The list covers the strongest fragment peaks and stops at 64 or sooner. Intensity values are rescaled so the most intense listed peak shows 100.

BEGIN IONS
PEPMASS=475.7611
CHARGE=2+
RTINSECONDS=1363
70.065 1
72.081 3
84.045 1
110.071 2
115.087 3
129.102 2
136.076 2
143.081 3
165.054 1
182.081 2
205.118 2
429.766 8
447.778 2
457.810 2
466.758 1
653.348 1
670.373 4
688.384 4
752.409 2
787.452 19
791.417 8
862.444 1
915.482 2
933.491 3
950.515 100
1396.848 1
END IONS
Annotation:
  182.081 y1+ +Y
  143.081 b2+ +AA
  670.373 b7+
  791.417 y7-NH3+
  862.444 y8-NH3+
  653.348 b7-NH3+
  752.409 b8-NH3+
  115.087 a2+
  466.758 prec-H2O++
  950.515 prec+
  72.081 immonium V
  136.076 immonium Y
Candidates:
  AAGSRARVY (confidence 90%)
Mods: none
Elemental formula: C40H67N15O12
Calculated monoisotopic mass: 949.5094 Da
Precursor error: -1.8 ppm
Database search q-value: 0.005
Source protein: Casein kinase II subunit alpha' (CSNK2A2, P19784)
Taxon: Homo sapiens
Precursor neutral mass: 949.508 Da

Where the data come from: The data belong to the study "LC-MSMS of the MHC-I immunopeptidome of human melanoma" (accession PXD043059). The sample analysed here came from Homo sapiens. The sample: extract: MHC class I immunoprecipitated peptides. There was no protease digestion in this experiment. The mass spectrometer was orbitrap.